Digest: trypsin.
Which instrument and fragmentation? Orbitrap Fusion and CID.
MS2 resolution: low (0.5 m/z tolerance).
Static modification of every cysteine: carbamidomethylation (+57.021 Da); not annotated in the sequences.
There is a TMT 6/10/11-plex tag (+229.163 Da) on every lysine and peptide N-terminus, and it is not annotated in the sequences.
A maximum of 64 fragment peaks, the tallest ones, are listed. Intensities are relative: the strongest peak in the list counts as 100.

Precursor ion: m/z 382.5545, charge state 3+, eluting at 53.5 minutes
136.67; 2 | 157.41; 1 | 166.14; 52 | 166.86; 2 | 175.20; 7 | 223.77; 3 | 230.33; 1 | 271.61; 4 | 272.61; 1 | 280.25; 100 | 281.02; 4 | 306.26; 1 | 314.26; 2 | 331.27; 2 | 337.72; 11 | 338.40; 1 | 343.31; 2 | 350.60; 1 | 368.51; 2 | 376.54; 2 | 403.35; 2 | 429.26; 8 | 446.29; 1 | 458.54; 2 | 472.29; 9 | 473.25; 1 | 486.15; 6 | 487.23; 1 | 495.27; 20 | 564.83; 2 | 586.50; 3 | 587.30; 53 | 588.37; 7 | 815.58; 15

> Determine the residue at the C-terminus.
R, arginine.

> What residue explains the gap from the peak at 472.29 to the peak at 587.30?
The step is 115.01; aspartate (D) has residue mass 115.03 and matches it.

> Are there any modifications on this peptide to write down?
Nope.

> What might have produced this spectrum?
LEDIDRR - confident, 99%

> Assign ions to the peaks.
{"280.25": "y4²⁺", "587.30": "b3", "166.14": "y2²⁺", "815.58": "b5", "337.72": "y5²⁺", "472.29": "b2", "429.26": "y3-NH3", "175.20": "y1", "588.37": "b3 iso1", "223.77": "y3²⁺", "343.31": "b1", "331.27": "y2", "314.26": "y2-NH3", "473.25": "b2 iso1"}

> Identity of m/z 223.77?
You are looking at y3²⁺ at m/z 223.77, which corresponds to the last 3 residues (DRR), charge 2+.